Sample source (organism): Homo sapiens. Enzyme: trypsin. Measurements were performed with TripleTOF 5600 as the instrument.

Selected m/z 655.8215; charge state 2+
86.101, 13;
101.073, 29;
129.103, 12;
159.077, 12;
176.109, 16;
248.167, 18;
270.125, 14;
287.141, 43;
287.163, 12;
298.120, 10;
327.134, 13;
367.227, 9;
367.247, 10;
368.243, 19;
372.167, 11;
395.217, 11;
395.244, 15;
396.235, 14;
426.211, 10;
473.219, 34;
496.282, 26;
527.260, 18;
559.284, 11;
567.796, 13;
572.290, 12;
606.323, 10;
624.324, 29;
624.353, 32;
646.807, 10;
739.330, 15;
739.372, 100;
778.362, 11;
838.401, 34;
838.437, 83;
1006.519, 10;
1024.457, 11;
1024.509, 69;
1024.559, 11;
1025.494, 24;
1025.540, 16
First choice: TGQWVDGATFTK [very strong]
Mods: none
Precursor mass error: -1.4 ppm
Intensity explained: 60%
Bonds covered: 7 of 11
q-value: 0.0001
Source protein: C-type lectin domain family 2 member B (CLEC2B, Q92478)
Residues: 102-113
Order not shown by the fragments: T1-G2, G7-A8, T9-F10, T11-K12
What each peak is:
101.073: Imm-Q
129.103: y1-H2O
159.077: b2
248.167: y2
287.141: b3
372.167: int. GQW
473.219: b4
496.282: y4
567.796: y10-H2O 2+
572.290: b5
606.323: y6-H2O
624.324: y6
646.807: precursor-H2O 2+
739.372: y7
838.437: y8
1006.519: y9-H2O
1024.509: y9